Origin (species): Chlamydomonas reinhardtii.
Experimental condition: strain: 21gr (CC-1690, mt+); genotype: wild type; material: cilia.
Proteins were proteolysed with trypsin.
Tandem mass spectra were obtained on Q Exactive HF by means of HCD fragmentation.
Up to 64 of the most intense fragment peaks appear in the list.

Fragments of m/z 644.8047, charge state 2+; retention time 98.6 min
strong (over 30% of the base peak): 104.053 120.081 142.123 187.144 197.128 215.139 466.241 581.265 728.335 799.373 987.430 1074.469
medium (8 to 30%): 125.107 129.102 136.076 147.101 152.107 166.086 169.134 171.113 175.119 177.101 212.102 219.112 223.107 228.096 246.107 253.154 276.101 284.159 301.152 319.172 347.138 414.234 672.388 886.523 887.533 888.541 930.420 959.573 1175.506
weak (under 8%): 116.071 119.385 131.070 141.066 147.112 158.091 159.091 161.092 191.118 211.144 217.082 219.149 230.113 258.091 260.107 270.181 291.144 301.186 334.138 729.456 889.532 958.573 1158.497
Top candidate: LTSGMAFDFSGR
How sure: 99%
Other candidates: none
Modified residues: none
Monoisotopic mass: 1287.5918 Da
Share of listed intensity explained: 66%
Bond coverage: 10 of 11
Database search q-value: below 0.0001
Taxon: Chlamydomonas reinhardtii
Order not fixed by the main ion series: S10-G11
Annotated peaks: 104.053 immonium M, 120.081 immonium F, 158.091 y1-NH3, 175.119 y1, 187.144 a2, 191.118 internal-AF-CO, 197.128 b2-H2O, 215.139 b2, 219.112 internal-AF, 228.096 internal-TSG-H2O, 246.107 internal-TSG, 258.091 internal-SGM-H2O, 260.107 internal-GMA, 276.101 internal-SGM, 284.159 b3-H2O, 319.172 y3, 334.138 internal-AFD, 347.138 internal-SGMA, 466.241 y4, 581.265 y5, 728.335 y6, 799.373 y7, 930.420 y8, 987.430 y9, 1074.469 y10, 1158.497 y11-NH3, 1175.506 y11